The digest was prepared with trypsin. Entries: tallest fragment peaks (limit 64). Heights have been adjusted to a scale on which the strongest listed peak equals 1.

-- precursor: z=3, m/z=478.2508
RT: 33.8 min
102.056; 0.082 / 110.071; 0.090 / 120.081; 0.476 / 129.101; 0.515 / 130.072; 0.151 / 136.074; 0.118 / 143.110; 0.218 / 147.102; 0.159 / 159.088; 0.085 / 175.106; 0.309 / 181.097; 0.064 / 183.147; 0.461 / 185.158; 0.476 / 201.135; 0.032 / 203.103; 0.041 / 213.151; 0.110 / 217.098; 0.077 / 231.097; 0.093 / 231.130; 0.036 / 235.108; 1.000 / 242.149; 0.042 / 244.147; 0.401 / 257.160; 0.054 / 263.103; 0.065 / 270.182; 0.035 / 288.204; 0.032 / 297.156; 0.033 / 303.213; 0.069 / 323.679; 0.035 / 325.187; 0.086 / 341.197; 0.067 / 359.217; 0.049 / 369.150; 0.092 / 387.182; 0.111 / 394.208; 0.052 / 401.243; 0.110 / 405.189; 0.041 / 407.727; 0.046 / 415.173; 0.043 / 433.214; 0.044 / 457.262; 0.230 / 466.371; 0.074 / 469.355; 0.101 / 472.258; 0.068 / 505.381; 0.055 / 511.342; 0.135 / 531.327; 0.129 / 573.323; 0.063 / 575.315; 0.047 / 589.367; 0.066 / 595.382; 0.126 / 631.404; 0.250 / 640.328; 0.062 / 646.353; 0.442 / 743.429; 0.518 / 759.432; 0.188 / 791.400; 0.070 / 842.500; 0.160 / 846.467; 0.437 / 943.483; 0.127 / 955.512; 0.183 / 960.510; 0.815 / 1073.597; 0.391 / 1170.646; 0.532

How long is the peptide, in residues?
It contains 12 residues.

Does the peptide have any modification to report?
Modifications to report: none.

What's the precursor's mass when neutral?
First m/z − 1.00728, then × 3: 1431.731 Da.

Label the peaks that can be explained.
303.213 is y2+ +KR | 531.327 is y4+ +EV | 646.353 is y5+ +D | 323.679 is y5++ | 759.432 is y6+ +I | 846.467 is y7+ +S | 960.510 is y8+ +N | 1073.597 is y9+ +L | 1170.646 is y10+ +P | 263.103 is b2+ +DF | 257.160 is y4-H2O++ | 943.483 is y8-NH3+ | 235.108 is a2+ | 325.187 is internal PLN | 472.258 is internal FPLN | 640.328 is internal PLNSID | 102.056 is imm E | 120.081 is imm F

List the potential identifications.
DFPLNSIDEVKR
ID confidence: very high, 99%